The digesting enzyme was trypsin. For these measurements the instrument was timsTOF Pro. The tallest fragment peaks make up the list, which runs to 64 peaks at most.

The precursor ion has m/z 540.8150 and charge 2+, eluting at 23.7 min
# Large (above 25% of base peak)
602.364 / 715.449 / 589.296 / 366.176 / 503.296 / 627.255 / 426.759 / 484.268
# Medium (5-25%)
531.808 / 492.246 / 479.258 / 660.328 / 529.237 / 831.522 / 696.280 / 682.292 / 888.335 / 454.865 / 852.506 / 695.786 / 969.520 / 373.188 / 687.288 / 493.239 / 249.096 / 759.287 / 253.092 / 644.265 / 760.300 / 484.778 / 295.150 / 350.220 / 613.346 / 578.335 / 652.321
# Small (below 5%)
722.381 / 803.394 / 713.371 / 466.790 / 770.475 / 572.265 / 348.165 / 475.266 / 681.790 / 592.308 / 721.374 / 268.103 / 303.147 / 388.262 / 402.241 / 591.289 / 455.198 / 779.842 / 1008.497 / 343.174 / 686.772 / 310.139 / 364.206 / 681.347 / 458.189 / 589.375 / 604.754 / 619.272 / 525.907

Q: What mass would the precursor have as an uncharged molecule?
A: The value is 1079.615 Da, the product of (m/z − 1.00728) and 2.

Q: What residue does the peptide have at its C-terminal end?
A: Arginine, R.

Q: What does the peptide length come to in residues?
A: 9 residues.

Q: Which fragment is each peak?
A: 503.296 is y4, 602.364 is y5 +V, 715.449 is y6 +I, 852.506 is y7 +H, 426.759 is y7²⁺, 484.268 is y8²⁺ +D, 366.176 is b3 +IDH, 479.258 is b4 +I, 578.335 is b5 +V, 373.188 is y3-NH3, 475.266 is y8-H2O²⁺, 348.165 is b3-H2O, 531.808 is precursor-H2O²⁺, 253.092 is int(DH), 350.220 is int(HIV)

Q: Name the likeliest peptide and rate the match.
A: IDHIVINTR [high, 99%]

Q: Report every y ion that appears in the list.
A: y4, y5, y6, y7 and y8.

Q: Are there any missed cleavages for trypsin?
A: No missed sites.

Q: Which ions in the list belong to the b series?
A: b3, b4 and b5.